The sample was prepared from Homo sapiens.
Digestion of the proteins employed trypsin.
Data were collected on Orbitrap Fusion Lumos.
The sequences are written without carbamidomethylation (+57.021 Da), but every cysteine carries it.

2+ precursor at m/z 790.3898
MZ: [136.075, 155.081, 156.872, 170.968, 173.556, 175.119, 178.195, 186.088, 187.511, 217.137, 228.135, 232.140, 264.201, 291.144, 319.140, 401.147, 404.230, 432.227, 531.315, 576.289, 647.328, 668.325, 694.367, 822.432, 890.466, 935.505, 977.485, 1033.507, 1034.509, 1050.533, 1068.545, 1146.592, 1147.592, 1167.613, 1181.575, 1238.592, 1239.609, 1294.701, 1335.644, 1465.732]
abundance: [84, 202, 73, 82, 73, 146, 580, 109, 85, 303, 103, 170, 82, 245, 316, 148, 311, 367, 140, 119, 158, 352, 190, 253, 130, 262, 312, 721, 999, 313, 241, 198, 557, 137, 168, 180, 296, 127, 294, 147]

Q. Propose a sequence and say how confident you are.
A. MLPGMDLQYVAWR (confident, 99%)

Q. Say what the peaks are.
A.
136.08 → Y immonium
175.12 → y1
217.14 → a2
401.15 → int(PGMD)
432.23 → y3
668.33 → y11 2+
694.37 → y5
822.43 → y6
935.51 → y7
1033.51 → y8-NH3
1050.53 → y8
1181.58 → y9
1238.59 → y10
1335.64 → y11